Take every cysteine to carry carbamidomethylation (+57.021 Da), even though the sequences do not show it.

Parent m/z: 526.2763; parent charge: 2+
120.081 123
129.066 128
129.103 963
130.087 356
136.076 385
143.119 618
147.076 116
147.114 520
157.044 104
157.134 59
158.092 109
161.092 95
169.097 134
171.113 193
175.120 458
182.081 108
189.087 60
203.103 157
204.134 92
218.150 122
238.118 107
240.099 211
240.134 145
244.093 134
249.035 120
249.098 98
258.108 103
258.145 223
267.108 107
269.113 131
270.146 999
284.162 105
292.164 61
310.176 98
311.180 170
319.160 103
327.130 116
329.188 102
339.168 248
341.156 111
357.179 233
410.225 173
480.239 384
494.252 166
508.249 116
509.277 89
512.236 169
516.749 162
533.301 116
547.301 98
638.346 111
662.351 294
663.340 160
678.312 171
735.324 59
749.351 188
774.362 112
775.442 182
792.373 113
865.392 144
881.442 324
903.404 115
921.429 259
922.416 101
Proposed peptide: AVNEYKEAK
ID confidence: high
Elemental formula: C46H74N12O16; Monoisotopic mass: 1050.5346 Da; Mass error: +3.3 ppm; Share of listed intensity explained: 30%; Order not shown by the fragments: A1-V2, N3-E4, Y5-E7
Annotation: 129.103 y1-H2O | 143.119 a2 | 147.114 y1 | 136.076 imm Y | 130.087 y1-NH3 | 881.442 y7 | 171.113 b2 | 218.150 y2 | 638.346 y5 | 329.188 y3-H2O

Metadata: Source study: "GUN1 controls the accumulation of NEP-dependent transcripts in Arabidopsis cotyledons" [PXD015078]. This sample is of Arabidopsis thaliana origin. Conditions of this sample: strain: Col-0; genotype: wild type; material: seedlings (cotyledons); treatment: none (no lincomycin); time: 6 days after sowing; extract: soluble protein fraction. Protease: trypsin. The instrument in this experiment was Q Exactive.